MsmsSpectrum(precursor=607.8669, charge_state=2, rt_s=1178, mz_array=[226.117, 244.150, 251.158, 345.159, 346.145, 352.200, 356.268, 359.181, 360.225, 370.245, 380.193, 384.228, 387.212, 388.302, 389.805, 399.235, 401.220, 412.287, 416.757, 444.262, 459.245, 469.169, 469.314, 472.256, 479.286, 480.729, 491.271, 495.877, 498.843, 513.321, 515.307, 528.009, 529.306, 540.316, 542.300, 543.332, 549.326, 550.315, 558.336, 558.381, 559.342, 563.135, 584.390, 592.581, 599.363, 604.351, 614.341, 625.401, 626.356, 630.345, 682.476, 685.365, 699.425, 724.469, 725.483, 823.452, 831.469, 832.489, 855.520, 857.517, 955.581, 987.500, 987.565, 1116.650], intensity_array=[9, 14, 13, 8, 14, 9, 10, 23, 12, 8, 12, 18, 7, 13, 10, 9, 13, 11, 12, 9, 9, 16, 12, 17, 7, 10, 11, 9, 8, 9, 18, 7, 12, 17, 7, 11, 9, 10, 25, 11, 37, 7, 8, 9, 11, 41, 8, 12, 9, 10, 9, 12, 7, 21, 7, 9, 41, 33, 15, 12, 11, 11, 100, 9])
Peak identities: 360.225: y3+ | 491.271: y4+ | 604.351: y5+ | 831.469: y8+ | 987.565: y10+ | 558.336: y11++ | 724.469: b8+ | 855.520: b9+ | 599.363: precursor-NH3++ | 345.159: internal-MVN
Candidate peptides:
* VKGVGGIIMVNK - 99%
Elemental formula: C54H99N15O14S
Monoisotopic mass: 1213.7217 Da
Neutral mass: 1213.719 Da
Residues whose order the peaks leave open: G3-V4, G5-I7, V10-K12

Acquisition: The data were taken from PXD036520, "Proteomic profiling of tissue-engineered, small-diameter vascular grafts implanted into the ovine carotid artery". Sample from Ovis aries. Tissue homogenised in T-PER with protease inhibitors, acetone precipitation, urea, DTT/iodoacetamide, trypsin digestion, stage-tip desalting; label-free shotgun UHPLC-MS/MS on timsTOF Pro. Proteins were proteolysed with trypsin. Acquisition instrument: timsTOF Pro.